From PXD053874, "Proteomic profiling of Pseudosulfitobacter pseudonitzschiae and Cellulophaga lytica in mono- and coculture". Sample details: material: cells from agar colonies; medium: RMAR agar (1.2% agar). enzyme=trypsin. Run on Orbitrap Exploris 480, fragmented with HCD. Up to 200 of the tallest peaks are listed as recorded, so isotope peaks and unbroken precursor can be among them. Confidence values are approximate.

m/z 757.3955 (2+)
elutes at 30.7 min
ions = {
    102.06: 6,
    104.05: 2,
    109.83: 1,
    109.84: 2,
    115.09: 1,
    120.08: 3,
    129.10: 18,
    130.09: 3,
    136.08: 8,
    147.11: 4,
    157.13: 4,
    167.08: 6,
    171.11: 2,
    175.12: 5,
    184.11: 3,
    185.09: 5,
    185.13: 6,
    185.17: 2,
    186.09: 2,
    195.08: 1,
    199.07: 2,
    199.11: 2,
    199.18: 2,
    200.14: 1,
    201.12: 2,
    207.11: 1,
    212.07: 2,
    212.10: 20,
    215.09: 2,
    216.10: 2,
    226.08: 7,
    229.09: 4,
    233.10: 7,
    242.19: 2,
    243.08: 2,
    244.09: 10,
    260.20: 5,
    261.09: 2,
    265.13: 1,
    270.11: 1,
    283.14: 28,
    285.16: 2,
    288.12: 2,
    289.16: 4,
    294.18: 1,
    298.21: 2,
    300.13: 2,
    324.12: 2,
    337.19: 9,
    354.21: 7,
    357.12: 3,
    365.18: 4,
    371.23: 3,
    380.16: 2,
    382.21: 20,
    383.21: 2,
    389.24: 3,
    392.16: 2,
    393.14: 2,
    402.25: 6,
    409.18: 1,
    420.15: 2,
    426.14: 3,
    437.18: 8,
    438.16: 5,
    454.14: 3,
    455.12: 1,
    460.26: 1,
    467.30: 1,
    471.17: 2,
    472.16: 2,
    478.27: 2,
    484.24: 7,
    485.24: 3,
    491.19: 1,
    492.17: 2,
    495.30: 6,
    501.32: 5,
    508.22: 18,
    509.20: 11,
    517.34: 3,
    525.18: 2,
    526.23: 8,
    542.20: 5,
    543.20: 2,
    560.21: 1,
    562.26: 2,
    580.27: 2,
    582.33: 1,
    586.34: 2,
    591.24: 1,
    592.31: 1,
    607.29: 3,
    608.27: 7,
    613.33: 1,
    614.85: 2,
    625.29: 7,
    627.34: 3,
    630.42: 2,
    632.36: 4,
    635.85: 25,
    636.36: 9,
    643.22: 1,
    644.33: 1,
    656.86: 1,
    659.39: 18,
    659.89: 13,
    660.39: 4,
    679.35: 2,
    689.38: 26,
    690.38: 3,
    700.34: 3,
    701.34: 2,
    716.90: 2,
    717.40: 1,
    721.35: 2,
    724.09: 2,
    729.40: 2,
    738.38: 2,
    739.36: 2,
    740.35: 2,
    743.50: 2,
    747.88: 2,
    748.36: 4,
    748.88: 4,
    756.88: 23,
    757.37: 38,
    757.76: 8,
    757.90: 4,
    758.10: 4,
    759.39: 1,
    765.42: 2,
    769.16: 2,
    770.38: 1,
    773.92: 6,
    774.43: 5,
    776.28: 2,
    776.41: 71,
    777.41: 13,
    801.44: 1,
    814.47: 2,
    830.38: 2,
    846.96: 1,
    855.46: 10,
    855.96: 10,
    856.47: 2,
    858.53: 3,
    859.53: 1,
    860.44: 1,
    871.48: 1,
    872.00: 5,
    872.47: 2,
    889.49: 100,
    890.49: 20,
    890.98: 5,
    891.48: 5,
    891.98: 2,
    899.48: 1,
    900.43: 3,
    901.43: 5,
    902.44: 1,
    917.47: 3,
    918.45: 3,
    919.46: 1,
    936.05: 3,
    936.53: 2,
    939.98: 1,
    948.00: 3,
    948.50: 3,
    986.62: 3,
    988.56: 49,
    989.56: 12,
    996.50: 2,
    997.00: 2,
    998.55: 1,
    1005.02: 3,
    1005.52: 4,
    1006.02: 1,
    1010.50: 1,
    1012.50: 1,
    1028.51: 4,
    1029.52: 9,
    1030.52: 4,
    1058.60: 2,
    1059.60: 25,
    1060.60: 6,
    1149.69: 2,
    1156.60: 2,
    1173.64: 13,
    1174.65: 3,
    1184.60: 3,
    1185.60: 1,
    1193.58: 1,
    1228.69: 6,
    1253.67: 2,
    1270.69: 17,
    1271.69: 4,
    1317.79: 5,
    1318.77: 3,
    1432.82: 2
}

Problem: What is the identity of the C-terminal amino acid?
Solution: Arginine, written R.

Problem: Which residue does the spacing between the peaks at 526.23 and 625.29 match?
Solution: Observed difference: 99.06. Matching residue: valine (V). Residue mass: 99.07.

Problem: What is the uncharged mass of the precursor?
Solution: 1512.776 Da; that is (m/z − 1.00728) times 2.

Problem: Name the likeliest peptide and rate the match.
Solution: ENPNAVISGMVINR (prob. 0.99)

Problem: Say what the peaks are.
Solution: y8 (889.49), y7 (776.41), y9 (988.56), int PNA (283.14), y6 (689.38), y12²⁺ (635.85), y10 (1059.60), int PNAV (382.21), int NP (212.10), y8 M+1 (890.49), b5-H2O (508.22), y12 (1270.69), y7 M+1 (777.41), y11 (1173.64), y9 M+1 (989.56), b5-NH3 (509.20), b2 (244.09), y12²⁺ M+1 (636.36), b4-H2O (437.18), b5 (526.23), b2-H2O (226.08), b6-NH3 (608.27), b6 (625.29), a1 (102.06), y10 M+1 (1060.60), int PNAVI (495.30), y3 (402.25), y4 (501.32), b4-NH3 (438.16), y1 (175.12), y2 (289.16), y5 (632.36), y12 M+1 (1271.69), prec-NH3²⁺ (748.88), y12-NH3²⁺ (627.34), int NP-CO (184.11), b6-H2O (607.29), y11 M+1 (1174.65), y6 M+1 (690.38), int AVIS (371.23), y8-NH3 (872.47), M immonium (104.05), y12-NH3 (1253.67), b7 (738.38), int AV (171.11), b7-NH3 (721.35), int IS (201.12), a2 (216.10), int NAV (285.16), int NA (186.09), b3-NH3 (324.12), int PNAV M+1 (383.21), y7-NH3 (759.39), y8-H2O (871.48), int PNAVIS (582.33)
Another precursor seems to contribute: EMNNAYNDPAYKDIIKELK, charge 3, m/z 757.05; its peaks: y1 (147.11), y2 (260.20), b2 (261.09), y3 (389.24), y4 (517.34), b5 (560.21), y5 (630.42), y6 (743.50), y7 (858.53), y9 (1149.69)